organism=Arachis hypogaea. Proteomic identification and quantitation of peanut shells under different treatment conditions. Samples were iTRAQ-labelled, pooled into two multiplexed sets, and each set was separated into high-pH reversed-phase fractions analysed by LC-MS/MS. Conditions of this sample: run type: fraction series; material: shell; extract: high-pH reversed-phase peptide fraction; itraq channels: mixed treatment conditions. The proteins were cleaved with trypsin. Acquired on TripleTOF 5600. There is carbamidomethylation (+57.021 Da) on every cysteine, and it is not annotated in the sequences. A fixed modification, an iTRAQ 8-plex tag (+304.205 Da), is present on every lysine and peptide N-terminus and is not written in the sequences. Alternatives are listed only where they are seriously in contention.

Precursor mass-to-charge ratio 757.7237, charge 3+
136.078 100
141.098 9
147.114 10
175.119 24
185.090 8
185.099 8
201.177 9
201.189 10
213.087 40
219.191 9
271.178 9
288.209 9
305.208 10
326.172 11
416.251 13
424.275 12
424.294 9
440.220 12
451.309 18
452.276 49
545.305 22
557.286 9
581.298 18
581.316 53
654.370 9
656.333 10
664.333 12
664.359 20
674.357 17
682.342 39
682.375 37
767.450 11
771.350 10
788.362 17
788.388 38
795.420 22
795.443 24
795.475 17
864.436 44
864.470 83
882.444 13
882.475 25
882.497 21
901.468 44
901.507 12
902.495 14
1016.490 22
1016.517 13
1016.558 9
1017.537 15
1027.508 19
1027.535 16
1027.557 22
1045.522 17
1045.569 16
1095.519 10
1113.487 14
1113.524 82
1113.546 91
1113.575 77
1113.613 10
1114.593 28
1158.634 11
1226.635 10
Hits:
  FETLSYLPDLNEEQLR [near certain]
Modifications: only the fixed ones | Monoisotopic mass: 2270.1737 Da | Mass error: -10.8 ppm | Share of listed intensity explained: 55% | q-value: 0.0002 | Neutral mass: 2270.149 Da | Stretches of unproven order: E13-L15
Peak assignments: 136.078 is immonium Y, 175.119 is y(1), 213.087 is internal PD, 271.178 is y(2)-NH3, 326.172 is internal LPD, 424.294 is a(1), 452.276 is b(1), 545.305 is y(4), 557.286 is y(9)++, 581.316 is b(2), 654.370 is a(3), 656.333 is y(5)-H2O, 664.359 is b(3)-H2O, 674.357 is y(5), 682.375 is b(3), 771.350 is y(6)-NH3, 788.388 is y(6), 795.420 is y(13)++, 795.443 is b(4), 864.470 is b(5)-H2O, 882.497 is b(5), 901.468 is y(7), 1016.490 is y(8), 1027.535 is b(6)-H2O, 1045.569 is b(6), 1113.546 is y(9), 1158.634 is b(7), 1226.635 is y(10)